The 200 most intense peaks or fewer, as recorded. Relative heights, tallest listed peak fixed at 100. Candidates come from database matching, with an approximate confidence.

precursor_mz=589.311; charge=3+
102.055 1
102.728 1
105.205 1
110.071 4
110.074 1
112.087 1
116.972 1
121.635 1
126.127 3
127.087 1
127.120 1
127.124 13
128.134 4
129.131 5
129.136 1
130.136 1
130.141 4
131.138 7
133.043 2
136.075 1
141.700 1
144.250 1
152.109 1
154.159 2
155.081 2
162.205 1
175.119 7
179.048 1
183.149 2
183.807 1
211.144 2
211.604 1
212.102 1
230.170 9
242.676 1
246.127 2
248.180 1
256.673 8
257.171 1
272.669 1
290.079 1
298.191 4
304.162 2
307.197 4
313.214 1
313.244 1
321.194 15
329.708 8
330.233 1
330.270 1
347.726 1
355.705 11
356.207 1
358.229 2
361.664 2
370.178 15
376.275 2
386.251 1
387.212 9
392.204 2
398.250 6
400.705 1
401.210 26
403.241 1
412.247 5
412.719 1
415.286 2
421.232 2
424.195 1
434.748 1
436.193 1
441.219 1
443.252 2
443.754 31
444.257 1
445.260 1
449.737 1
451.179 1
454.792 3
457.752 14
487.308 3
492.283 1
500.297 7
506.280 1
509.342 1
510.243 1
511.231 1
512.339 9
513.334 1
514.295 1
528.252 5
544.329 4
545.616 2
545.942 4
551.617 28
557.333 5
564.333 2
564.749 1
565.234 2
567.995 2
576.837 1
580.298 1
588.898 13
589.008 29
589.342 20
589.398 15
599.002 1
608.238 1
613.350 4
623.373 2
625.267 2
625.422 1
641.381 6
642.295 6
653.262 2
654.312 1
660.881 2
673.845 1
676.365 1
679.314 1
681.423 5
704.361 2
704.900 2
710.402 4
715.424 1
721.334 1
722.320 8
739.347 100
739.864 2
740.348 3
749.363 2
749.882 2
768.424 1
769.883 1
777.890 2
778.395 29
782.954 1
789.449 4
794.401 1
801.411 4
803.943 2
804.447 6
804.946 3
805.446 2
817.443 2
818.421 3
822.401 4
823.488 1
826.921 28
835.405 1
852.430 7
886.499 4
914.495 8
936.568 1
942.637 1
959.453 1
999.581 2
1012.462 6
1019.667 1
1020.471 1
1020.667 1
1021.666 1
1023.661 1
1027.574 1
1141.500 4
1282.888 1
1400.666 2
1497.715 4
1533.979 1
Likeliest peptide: IPGK(tmt)EC(cam)IPNSHER (secure, 99%)
Mods: a TMT 6/10/11-plex tag on K4 and carbamidomethylation on C6 | Calculated mass: 1764.9144 Da | Share of listed intensity explained: 52% | Backbone bonds with an ion: 12 of 12 | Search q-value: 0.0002 | Protein match: Serotransferrin (TF, A0ABI7XZV6) | Location: 530-542 | Organism: Felis catus | Order taken from the database: none
Annotated peaks: y6 at 739.347, y11++ at 778.395, y12++ at 826.921, y12+++ at 551.617, y6++ at 370.178, b6++ at 457.752, tag reporter at 127.124, internal PGK(tmt) at 512.339, whole tag at 230.170, y6-NH3 at 722.320, b6 at 914.495, y7 at 852.430, tag reporter at 131.138, y1 at 175.119, y8 at 1012.462, y5 at 642.295, internal PGK(tmt)E at 641.381, tag reporter at 129.131, y4 at 528.252, tag reporter at 130.141, a6 at 886.499, imm(H) at 110.071, y9 at 1141.500, internal PGK(tmt)EC(cam) at 801.411, tag reporter at 128.134, internal GK(tmt)E at 544.329, tag reporter at 126.127, y6 isotope at 740.348, internal K(tmt)E at 487.308, internal GK(tmt)EC(cam) at 704.361, y10++ at 749.882, internal GK(tmt) at 415.286, internal PNSHE at 565.234, a2 at 183.149, imm(C(cam)) at 133.043, internal PG at 155.081, y2 at 304.162, y5-NH3 at 625.267, y6-NH3++ at 361.664, b2 at 211.144, a7 at 999.581, b7 at 1027.574, internal PNSH at 436.193, internal PN at 212.102, y4-NH3 at 511.231, y6-H2O at 721.334, b4 at 625.422, y3 at 441.219, y11-NH3++ at 769.883, y4-H2O at 510.243, internal EC(cam) at 290.079, y7-NH3 at 835.405, b4++ at 313.214, b7++ at 514.295, internal PG-CO at 127.087, y3-NH3 at 424.195, tag reporter at 129.136, tag reporter at 127.120, tag reporter at 130.136, imm(E) at 102.055, imm(R-NH3) at 112.087

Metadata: Biological source: Felis catus. Sample details: material: kidney medulla. Digestion: trypsin. Instrument | Orbitrap Fusion Lumos.